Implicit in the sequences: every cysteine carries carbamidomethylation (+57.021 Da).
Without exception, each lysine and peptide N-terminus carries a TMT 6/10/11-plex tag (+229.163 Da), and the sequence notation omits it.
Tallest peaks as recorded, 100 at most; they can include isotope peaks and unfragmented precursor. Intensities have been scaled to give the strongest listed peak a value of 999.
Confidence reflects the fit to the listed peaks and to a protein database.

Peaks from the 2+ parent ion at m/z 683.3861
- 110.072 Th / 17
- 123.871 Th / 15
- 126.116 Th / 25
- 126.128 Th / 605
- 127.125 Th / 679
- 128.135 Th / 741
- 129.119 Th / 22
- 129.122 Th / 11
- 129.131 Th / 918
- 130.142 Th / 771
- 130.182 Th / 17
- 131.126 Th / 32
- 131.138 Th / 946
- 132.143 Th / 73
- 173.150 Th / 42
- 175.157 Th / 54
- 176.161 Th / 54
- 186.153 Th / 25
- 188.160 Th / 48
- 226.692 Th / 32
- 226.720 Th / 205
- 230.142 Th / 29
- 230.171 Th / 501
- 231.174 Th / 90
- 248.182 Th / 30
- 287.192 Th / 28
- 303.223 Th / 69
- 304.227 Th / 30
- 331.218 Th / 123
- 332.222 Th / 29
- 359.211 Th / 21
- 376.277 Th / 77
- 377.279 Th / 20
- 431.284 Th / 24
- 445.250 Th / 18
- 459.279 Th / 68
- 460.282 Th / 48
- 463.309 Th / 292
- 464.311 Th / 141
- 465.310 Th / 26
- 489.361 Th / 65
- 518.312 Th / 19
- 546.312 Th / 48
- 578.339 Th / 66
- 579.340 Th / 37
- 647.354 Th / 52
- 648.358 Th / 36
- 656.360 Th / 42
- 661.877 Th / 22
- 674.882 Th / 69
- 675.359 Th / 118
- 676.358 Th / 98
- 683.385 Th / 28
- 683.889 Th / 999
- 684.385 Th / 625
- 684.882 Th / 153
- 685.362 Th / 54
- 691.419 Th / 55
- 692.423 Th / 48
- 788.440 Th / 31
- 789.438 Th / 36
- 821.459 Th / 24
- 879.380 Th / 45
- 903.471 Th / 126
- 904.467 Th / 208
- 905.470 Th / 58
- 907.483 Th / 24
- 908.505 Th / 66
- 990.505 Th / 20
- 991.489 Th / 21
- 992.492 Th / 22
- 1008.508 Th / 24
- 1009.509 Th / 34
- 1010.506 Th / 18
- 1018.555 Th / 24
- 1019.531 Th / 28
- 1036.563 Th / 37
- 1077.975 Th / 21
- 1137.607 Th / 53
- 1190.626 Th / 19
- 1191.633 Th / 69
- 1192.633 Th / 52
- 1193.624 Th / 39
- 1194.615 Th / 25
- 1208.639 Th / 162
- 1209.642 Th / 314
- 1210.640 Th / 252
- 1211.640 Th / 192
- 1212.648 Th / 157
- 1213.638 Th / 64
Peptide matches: {"TQSELDSK": 0.90}
PTMs: only the fixed ones
Monoisotopic mass: 1364.7553 Da
Error: +1.7 ppm
Share of listed intensity explained: 60%
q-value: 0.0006
Stretches of unproven order: none
Peaks accounted for: 131.138 = reporter ion; 129.131 = reporter ion; 130.142 = reporter ion; 128.135 = reporter ion; 127.125 = reporter ion; 126.128 = reporter ion; 230.171 = cleaved tag; 463.309 = y2; 464.311 = y2 13C; 903.471 = b6; 331.218 = b1; 675.359 = b4; 676.358 = b4 13C; 231.174 = cleaved tag 13C; 376.277 = y1; 132.143 = reporter ion 13C; 674.882 = p-NH3^2; 303.223 = a1; 459.279 = b2; 578.339 = y3; 691.419 = y4; 647.354 = a4; 692.423 = y4 13C; 546.312 = b3; 579.340 = y3 13C; 648.358 = a4 13C; 788.440 = b5; 304.227 = a1 13C; 332.222 = b1 13C; 683.385 = p^2; 465.310 = y2 13C2; 126.116 = reporter ion; 431.284 = a2; 907.483 = y6; 377.279 = y1 13C; 990.505 = b7; 518.312 = a3; 445.250 = y6-H2O^2

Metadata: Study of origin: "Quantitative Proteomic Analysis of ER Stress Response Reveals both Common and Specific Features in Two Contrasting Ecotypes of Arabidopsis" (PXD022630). Sample from Arabidopsis thaliana. Sample conditions: material: whole seedlings. Proteolysis: trypsin. Data were collected with HCD fragmentation on Q Exactive.